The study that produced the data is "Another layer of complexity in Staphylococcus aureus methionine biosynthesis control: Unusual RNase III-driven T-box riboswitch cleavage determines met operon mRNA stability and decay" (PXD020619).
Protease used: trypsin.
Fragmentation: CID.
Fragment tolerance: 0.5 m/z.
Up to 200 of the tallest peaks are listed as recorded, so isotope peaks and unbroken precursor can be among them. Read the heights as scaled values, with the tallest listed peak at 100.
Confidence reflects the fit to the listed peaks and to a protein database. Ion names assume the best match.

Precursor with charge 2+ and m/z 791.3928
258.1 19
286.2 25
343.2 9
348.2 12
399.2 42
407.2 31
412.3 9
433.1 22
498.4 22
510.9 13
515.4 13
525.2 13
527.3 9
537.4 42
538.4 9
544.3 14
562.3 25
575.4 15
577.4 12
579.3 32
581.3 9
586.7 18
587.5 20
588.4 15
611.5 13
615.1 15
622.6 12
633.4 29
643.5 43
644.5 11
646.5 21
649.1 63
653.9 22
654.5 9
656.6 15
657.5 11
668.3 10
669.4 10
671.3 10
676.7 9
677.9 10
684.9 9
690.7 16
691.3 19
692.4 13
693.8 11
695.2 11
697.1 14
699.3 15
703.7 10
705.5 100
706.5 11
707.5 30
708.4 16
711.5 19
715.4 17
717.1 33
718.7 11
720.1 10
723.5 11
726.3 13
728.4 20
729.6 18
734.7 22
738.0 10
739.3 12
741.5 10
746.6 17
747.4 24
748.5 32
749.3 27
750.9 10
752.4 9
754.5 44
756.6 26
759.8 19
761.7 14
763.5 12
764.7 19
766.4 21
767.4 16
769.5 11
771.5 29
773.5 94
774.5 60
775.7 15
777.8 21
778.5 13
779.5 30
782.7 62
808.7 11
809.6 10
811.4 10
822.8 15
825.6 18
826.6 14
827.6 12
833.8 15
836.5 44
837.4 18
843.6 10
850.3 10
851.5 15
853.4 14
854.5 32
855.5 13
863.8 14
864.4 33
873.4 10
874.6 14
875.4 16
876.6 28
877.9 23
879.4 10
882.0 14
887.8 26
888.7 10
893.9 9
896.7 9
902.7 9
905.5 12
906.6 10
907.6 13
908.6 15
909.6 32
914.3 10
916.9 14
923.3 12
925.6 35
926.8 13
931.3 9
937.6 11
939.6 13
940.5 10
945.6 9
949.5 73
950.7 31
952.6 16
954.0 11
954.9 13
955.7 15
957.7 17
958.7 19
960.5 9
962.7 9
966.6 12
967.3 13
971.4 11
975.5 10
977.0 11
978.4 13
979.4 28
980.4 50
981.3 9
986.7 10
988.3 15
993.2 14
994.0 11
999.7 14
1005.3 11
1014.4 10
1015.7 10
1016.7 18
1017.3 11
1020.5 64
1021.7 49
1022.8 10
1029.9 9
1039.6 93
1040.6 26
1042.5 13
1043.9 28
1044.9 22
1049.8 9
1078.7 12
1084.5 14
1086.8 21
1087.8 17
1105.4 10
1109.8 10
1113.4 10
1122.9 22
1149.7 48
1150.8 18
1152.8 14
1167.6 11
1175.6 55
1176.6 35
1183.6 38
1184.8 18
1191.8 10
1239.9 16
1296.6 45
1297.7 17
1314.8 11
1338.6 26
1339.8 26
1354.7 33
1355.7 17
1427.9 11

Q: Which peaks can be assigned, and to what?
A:
y12++	705.5
y8	949.5
y9	1020.5
y11++	649.1
precursor-H2O++	782.7
b10	1175.6
y9 iso1	1021.7
y10	1149.7
y11	1296.6
y7	836.5
b10 iso1	1176.6
y5	579.3
y3	407.2
y8 iso1	950.7
y6	707.5
b11 iso1	1339.8
b11	1338.6
b4	562.3
b2	286.2
b6-H2O	728.4
a2	258.1
y10 iso1	1150.8
y7 iso1	837.4
y11 iso1	1297.7
y6 iso1	708.4
b7	875.4
b9-H2O	1042.5

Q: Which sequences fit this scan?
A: [Carbamidomethyl]-DLFEAIEKGDYPK (85%)